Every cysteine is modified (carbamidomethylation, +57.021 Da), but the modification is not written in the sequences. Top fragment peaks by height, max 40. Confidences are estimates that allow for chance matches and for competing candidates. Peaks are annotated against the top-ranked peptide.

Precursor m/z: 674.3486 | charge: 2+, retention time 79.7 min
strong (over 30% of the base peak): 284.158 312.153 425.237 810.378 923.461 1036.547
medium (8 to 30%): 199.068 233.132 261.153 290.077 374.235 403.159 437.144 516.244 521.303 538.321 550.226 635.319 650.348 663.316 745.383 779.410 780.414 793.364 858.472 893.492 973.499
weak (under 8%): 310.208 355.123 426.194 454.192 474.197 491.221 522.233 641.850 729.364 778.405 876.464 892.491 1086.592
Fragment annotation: 261.153 [y2 +NK]; 374.235 [y3 +I]; 521.303 [y4 +F]; 650.348 [y5 +E]; 810.378 [y6 +C]; 923.461 [y7 +L]; 1036.547 [y8 +I]; 199.068 [b2 +(+26)-DG]; 312.153 [b3 +I]; 425.237 [b4 +I]; 538.321 [b5 +L]; 284.158 [a3]; 290.077 [int. CE]; 403.159 [int. LCE]; 437.144 [int. CEF]; 516.244 [int. ILCE]; 550.226 [int. LCEF]
Possible sequences: {"(+26)-DGIILCEFINK": "90%"}
Calculated monoisotopic mass: 1346.6904 Da | Precursor mass error: -5.8 ppm | Bonds covered: 8 of 10 | Organism: Homo sapiens | Observed mass: 1346.683 Da | Stretches of unproven order: D1-G2, N10-K11

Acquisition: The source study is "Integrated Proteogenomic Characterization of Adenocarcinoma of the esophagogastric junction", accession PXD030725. Species: Homo sapiens. Conditions of this sample: material: esophagogastric junction tissue. For digestion, trypsin was used. These spectra were measured on autoflex.